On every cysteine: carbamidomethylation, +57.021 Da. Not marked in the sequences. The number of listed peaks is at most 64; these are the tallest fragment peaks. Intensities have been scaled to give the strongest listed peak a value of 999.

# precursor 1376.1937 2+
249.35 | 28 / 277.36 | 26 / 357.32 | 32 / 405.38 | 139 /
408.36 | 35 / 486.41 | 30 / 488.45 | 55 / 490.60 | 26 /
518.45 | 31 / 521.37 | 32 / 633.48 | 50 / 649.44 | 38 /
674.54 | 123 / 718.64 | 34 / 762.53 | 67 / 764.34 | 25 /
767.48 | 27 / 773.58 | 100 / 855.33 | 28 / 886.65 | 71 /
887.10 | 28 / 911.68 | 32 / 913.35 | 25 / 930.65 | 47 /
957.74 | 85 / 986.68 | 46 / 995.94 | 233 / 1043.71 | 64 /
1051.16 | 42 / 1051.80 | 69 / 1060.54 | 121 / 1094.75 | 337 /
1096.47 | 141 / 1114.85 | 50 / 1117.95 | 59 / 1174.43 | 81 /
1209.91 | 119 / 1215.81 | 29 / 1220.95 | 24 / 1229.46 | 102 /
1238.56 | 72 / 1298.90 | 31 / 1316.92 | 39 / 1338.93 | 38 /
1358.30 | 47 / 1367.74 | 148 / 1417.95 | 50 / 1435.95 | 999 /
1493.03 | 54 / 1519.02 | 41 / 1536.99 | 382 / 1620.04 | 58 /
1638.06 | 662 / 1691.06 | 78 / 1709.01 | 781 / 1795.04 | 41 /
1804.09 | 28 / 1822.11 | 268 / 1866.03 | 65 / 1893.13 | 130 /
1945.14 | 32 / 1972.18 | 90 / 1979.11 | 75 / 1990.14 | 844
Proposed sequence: YIQIDEPALATTPEDHAIVGEALER [99%]
Chemical formula: C121H191N31O42
Precursor mass error: -1.3 ppm
Cleavages seen: 19 of 24
Precursor neutral mass: 2750.373 Da
Stretches of unproven order: Y1-I2, G20-E21, A22-R25
Peak identities:
249.35 | 28 (a2+) / 277.36 | 26 (b2+) / 357.32 | 32 (?) / 405.38 | 139 (b3+) /
408.36 | 35 (?) / 486.41 | 30 (?) / 488.45 | 55 (y4+) / 490.60 | 26 (a4+) /
518.45 | 31 (b4+) / 521.37 | 32 (?) / 633.48 | 50 (b5+) / 649.44 | 38 (?) /
674.54 | 123 (y6+) / 718.64 | 34 (y13++) / 762.53 | 67 (b6+) / 764.34 | 25 (?) /
767.48 | 27 (?) / 773.58 | 100 (y7+) / 855.33 | 28 (?) / 886.65 | 71 (y8+) /
887.10 | 28 (?) / 911.68 | 32 (y17++) / 913.35 | 25 (?) / 930.65 | 47 (b8+) /
957.74 | 85 (y9+) / 986.68 | 46 (y19-H2O++) / 995.94 | 233 (y19++) / 1043.71 | 64 (b9+) /
1051.16 | 42 (y20-H2O++) / 1051.80 | 69 (?) / 1060.54 | 121 (?) / 1094.75 | 337 (y10+) /
1096.47 | 141 (?) / 1114.85 | 50 (b10+) / 1117.95 | 59 (y21++) / 1174.43 | 81 (y22++) /
1209.91 | 119 (y11+) / 1215.81 | 29 (b11+) / 1220.95 | 24 (?) / 1229.46 | 102 (y23-H2O++) /
1238.56 | 72 (?) / 1298.90 | 31 (b12-H2O+) / 1316.92 | 39 (b12+) / 1338.93 | 38 (y12+) /
1358.30 | 47 (?) / 1367.74 | 148 (?) / 1417.95 | 50 (y13-H2O+) / 1435.95 | 999 (y13+) /
1493.03 | 54 (?) / 1519.02 | 41 (y14-H2O+) / 1536.99 | 382 (y14+) / 1620.04 | 58 (y15-H2O+) /
1638.06 | 662 (y15+) / 1691.06 | 78 (y16-H2O+) / 1709.01 | 781 (y16+) / 1795.04 | 41 (b16+) /
1804.09 | 28 (y17-H2O+) / 1822.11 | 268 (y17+) / 1866.03 | 65 (b17+) / 1893.13 | 130 (y18+) /
1945.14 | 32 (?) / 1972.18 | 90 (y19-H2O+) / 1979.11 | 75 (b18+) / 1990.14 | 844 (y19+)

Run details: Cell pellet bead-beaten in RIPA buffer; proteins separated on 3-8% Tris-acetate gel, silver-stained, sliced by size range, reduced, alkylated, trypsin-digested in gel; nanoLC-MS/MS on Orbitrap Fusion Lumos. Conditions of this sample: run type: fraction series; organism: Candidatus Nanohaloarchaeum antarcticus with Halorubrum lacusprofundi (enrichment co-culture); material: cells (whole cell protein extract); extract: SDS-PAGE gel slice, in-gel trypsin digest; fraction: gel slice 52-95 kDa. Proteins were subjected to digestion with trypsin. The measurements were made on Orbitrap Fusion Lumos. MS2 resolution: low (0.5 m/z tolerance).